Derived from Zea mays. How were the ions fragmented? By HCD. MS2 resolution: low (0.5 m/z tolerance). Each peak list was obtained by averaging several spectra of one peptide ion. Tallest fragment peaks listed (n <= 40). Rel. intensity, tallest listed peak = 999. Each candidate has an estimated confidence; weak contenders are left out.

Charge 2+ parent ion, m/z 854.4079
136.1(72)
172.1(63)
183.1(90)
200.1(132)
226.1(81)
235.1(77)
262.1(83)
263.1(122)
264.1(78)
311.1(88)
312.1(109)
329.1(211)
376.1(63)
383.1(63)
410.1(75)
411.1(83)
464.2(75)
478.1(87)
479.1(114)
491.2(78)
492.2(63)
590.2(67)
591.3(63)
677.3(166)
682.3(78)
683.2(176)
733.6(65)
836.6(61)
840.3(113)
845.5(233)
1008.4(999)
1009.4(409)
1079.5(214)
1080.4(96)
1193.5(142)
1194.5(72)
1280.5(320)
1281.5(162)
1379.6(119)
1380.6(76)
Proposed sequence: QAEVSNAPAYGRPQYG (confidence 99%)
Calculated monoisotopic mass: 1706.8012 Da; Share of listed intensity explained: 79%; Backbone bonds with an ion: 9 of 15; Residues whose order the peaks leave open: Q1-A2, P8-A9, G11-R12, P13-G16
Identified fragments: 1008.4 is y9; 1009.4 is y9 M+1; 1280.5 is y12; 845.5 is parent-H2O++; 1079.5 is y10; 329.1 is b3; 683.2 is b7-NH3; 677.3 is y6; 1281.5 is y12 M+1; 1193.5 is y11; 200.1 is b2; 1379.6 is y13; 840.3 is y7; 312.1 is b3-NH3; 1080.4 is y10 M+1; 183.1 is b2-NH3; 311.1 is b3-H2O; 411.1 is b4-NH3; 682.3 is b7-H2O; 1380.6 is y13 M+1; 464.2 is y4; 410.1 is b4-H2O; 1194.5 is y11 M+1; 136.1 is imm(Y); 172.1 is a2